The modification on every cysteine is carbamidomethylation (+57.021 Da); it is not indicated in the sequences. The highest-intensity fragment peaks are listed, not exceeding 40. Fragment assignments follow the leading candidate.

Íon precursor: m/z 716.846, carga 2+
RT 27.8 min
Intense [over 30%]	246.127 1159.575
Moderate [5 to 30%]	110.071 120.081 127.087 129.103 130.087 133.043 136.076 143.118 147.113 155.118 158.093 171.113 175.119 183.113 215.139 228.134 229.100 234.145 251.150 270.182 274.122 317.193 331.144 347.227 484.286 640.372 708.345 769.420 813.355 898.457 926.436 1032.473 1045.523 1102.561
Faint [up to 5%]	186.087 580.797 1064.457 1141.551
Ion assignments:
mz,ion
147.113,y1
234.145,y2
347.227,y3
484.286,y4
640.372,y6
769.420,y7
898.457,y8
1045.523,y9
1102.561,y10
1159.575,y11
274.122,b2
331.144,b3
129.103,y1-H2O
130.087,y1-NH3
1141.551,y11-H2O
133.043,a1
246.127,a2
708.345,precursor-NH3++
143.118,int(LG-CO)
171.113,int(LG)
228.134,int(LGG)
251.150,int(HI)
110.071,immonium H
120.081,immonium F
Possible sequences:
- CLGGFEEGVHISK, 90%
Mods: only the fixed ones; Molecular formula: C62H97N17O20S; Calculated monoisotopic mass: 1431.6816 Da; Protein: Butyryl-CoA:acetate CoA-transferase (ANACAC_01149, B0MC58); Position in protein: 163-175; Order not fixed by the main ion series: C1-L2, G8-V9

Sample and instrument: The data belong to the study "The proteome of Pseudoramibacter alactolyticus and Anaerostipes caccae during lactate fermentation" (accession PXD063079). Organisms in this study: Anaerostipes caccae and Pseudoramibacter alactolyticus. Proteolysis: trypsin. Measured on Q Exactive (HCD).